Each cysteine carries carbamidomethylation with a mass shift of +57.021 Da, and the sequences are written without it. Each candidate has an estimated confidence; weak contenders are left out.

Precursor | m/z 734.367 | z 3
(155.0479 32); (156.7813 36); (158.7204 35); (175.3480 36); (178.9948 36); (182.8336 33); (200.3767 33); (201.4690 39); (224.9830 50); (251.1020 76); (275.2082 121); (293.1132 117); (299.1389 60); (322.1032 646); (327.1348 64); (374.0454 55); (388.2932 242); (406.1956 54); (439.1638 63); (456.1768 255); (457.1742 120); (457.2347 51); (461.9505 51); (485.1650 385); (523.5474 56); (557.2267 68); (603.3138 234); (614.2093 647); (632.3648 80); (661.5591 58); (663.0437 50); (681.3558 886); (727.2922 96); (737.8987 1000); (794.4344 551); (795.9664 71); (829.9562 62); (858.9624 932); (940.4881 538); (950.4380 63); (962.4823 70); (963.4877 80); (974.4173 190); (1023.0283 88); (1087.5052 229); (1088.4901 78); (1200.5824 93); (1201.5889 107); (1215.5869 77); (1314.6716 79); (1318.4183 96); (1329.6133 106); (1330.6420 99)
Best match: (carb)-DYYEILGVSRGASDEDLKK
Chance of being right: 0.99
Elemental formula: C95H149N25O35; Matched intensity: 76%; Cleavages seen: 10 of 18; Protein match: DnaJ homolog subfamily B member 12 (DNAJB12, Q9NXW2); Protein positions: 110-128
Ions assigned:
737.8987  y14++
858.9624  y16++
681.3558  y13++
614.2093  b4+
322.1032  b2+
794.4344  y15++
940.4881  y17++
485.1650  b3+
456.1768  internal-YYE
388.2932  y3+
603.3138  y11++
275.2082  y2+
457.1742  a3+
293.1132  internal-YE
727.2922  b5+
632.3648  y5+
963.4877  y9+ isotope
962.4823  y9+
327.1348  internal-YY
299.1389  internal-YY-CO
406.1956  internal-YEI

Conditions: Sample from Homo sapiens. Conditions of this sample: strain: U2OS; extract: His10-SUMO-2 conjugate purification (denaturing). Cleavage enzyme: trypsin. The peptide ions were fragmented by HCD.